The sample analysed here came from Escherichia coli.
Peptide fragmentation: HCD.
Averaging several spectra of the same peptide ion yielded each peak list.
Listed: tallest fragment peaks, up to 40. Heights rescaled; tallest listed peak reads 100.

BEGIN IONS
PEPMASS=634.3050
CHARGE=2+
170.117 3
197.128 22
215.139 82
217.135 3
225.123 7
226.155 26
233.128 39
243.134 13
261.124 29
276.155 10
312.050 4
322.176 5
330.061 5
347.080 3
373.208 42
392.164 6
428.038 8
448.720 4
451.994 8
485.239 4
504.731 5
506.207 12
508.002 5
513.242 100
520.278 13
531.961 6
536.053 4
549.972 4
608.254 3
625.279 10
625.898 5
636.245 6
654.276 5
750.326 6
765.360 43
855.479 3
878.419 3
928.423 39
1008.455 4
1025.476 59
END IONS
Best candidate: ELPYMNFPKE
Posterior probability: 0.99
Molecular formula: C59H86N12O17S | Calculated mass: 1266.5955 Da | Protein: Phosphoenolpyruvate-protein phosphotransferase (ptsI, P08839) | Position in protein: 341-350 | Residues the ladder does not order: E1-L2, M5-N6, K9-E10
Labelled peaks: 513.242 y(8)^2, 215.139 a(2), 1025.476 y(8), 765.360 y(6), 373.208 y(3), 233.128 int. PY-CO, 928.423 y(7), 261.124 int. PY, 226.155 int. PK, 520.278 y(4), 243.134 b(2), 506.207 int. PYMN, 276.155 y(2), 225.123 b(2)-H2O, 392.164 int. PYM, 750.326 int. PYMNFP, 504.731 y(8)-NH3^2, 322.176 b(3)-H2O, 1008.455 y(8)-NH3, 485.239 b(4)-H2O